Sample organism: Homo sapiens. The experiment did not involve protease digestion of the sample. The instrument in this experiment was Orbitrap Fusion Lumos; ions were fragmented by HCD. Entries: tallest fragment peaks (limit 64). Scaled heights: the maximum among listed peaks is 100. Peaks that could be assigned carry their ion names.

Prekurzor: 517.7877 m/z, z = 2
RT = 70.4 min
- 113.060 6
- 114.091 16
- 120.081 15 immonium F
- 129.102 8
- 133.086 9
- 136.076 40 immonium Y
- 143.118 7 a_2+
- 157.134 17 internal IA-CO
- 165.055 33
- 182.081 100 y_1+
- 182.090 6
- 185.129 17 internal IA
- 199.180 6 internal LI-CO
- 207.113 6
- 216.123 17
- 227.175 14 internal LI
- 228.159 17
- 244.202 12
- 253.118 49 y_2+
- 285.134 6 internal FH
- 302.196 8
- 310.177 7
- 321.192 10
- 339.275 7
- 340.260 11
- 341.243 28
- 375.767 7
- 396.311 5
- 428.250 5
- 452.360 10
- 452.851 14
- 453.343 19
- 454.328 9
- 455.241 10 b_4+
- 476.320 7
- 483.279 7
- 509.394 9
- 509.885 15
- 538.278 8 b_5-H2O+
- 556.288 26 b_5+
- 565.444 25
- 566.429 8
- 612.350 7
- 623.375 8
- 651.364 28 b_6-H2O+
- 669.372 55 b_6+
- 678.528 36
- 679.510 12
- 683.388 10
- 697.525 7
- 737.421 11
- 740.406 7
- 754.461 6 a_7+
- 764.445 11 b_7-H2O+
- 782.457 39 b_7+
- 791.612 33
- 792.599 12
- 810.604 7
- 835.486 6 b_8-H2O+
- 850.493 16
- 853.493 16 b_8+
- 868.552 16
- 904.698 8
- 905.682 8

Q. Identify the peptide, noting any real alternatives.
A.
#1 AVFHTLIAY	secure

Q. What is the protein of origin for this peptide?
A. Mineralization regulator ANKH (ANKH, Q9HCJ1), residues 98 to 106.

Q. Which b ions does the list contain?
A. b4, b5, b6, b7 and b8.

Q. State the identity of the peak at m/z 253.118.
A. The annotation at m/z 253.118 is y_2+, which stands for the last 2 residues (AY), charge 1+.

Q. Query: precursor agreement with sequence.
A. Theory gives m/z 517.7871; the error is then +1.1 ppm.